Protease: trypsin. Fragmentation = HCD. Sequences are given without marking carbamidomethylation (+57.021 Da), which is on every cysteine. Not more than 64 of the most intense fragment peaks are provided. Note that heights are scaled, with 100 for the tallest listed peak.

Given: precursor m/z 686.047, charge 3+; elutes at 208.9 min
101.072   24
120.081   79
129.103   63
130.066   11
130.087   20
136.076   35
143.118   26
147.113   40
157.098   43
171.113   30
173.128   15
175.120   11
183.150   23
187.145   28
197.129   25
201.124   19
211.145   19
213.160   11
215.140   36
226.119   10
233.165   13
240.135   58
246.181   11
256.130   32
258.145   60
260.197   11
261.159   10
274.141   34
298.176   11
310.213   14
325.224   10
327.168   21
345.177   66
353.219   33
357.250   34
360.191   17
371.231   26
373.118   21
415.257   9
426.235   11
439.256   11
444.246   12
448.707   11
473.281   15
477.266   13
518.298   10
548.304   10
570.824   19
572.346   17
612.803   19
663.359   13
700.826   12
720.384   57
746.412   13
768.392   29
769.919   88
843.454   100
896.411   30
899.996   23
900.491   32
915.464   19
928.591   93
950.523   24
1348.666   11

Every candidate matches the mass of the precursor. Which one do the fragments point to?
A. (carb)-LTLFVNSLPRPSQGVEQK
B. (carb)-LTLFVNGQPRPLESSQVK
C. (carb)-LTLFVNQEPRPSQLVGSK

Answer: B, (carb)-LTLFVNGQPRPLESSQVK.

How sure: 0.99
Fragment assignments: 147.113 y1, 246.181 y2, 548.304 y5, 444.246 y8²⁺, 570.824 y10²⁺, 663.359 y12²⁺, 720.384 y13²⁺, 769.919 y14²⁺, 843.454 y15²⁺, 899.996 y16²⁺, 950.523 y17²⁺, 157.098 b1, 258.145 b2, 371.231 b3, 518.298 b4, 130.087 y1-NH3, 240.135 b2-H2O, 353.219 b3-H2O, 129.103 a1, 183.150 internal PL-CO, 187.145 internal TL-CO, 197.129 internal TL-H2O, 211.145 internal PL, 215.140 internal TL, 226.119 internal QP, 233.165 internal LF-CO, 261.159 internal LF, 101.072 Imm-Q, 120.081 Imm-F, 900.491 y16²⁺ M+1